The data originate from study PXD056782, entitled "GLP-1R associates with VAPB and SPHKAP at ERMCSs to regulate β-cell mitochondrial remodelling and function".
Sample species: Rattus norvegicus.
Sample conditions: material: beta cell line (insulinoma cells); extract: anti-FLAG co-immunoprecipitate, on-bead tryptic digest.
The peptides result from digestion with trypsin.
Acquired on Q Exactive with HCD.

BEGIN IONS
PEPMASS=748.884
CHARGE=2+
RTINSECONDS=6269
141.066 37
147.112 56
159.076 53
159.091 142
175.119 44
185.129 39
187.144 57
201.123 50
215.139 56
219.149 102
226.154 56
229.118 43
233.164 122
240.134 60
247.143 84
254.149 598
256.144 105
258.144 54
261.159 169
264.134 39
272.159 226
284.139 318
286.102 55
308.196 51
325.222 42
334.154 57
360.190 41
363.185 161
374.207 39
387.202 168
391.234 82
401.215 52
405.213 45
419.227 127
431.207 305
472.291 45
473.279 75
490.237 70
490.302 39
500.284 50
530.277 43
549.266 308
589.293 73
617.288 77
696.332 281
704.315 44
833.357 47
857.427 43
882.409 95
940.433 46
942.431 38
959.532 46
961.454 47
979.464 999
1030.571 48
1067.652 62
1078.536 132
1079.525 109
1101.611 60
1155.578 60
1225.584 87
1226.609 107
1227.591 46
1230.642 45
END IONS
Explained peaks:
147.112 → y_1
363.185 → y_3
549.266 → y_4
696.332 → y_5
882.409 → y_6
979.464 → y_7
490.237 → y_7^2
1078.536 → y_8
159.076 → b_2
272.159 → b_3
419.227 → b_4
258.144 → y_2-H2O
961.454 → y_7-H2O
141.066 → b_2-H2O
254.149 → b_3-H2O
401.215 → b_4-H2O
500.284 → b_5-H2O
391.234 → a_4
187.144 → internal TI-CO
215.139 → internal TI
219.149 → internal FV-CO
233.164 → internal IF-CO
247.143 → internal FV
256.144 → internal PW-CO
261.159 → internal IF
284.139 → internal PW
334.154 → internal WF
431.207 → internal PWF
530.277 → internal FVPW
617.288 → internal PWFW
704.315 → internal PWFWS
833.357 → internal PWFWSE
159.091 → Imm-W
Sequences that fit:
  GTIFVPWFWSEK | 0.99
Modified residues: none | Elemental formula: C76H101N15O17 | Calculated mass: 1495.7500 Da | Share of listed intensity explained: 74% | Backbone bonds with an ion: 9 of 11 | Protein: G-protein coupled receptor-associated sorting protein 1 (Gprasp1, Q920R4) | Protein's organism: Rattus norvegicus | Residues the ladder does not order: G1-T2, S10-E11